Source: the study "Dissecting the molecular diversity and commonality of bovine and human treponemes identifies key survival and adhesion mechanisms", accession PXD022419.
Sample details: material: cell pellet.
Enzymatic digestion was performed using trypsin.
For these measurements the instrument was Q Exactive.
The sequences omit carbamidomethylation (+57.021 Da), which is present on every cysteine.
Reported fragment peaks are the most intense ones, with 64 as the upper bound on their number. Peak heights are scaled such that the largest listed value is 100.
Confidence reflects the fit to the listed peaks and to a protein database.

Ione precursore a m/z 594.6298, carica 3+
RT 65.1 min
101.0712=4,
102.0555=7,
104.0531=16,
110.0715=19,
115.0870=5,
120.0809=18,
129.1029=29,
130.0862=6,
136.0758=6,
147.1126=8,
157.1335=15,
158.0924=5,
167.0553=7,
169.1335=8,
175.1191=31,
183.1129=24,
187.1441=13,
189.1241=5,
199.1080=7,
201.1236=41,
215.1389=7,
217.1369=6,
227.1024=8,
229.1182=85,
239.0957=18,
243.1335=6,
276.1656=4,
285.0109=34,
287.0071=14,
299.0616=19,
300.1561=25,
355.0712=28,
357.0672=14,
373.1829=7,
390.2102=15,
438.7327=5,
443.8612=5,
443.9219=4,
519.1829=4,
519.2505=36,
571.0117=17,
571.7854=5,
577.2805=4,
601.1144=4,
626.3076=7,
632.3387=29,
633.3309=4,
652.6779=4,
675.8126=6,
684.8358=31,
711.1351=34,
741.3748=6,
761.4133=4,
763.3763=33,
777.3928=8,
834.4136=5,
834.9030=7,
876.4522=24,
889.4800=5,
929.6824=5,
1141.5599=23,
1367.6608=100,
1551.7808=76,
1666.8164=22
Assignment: IDALPESGVLMLENTR plus an aluminium ion in place of three protons (+23.958 Da), site not determined
Confidence in the match: 0.90
Could also be: nothing close
Protein match: Phosphoglycerate kinase (pgk, A0A0B7GTT2)
Assigned peaks: 102.0555: immonium E; 104.0531: immonium M; 158.0924: y1-NH3; 175.1191: y1; 201.1236: a2; 229.1182: b2; 276.1656: y2; 300.1561: b3; 373.1829: y3-NH3; 390.2102: y3; 438.7327: y7 2+; 519.2505: y4; 632.3387: y5; 763.3763: y6; 777.3928: y14 2+; 834.9030: y15 2+; 876.4522: y7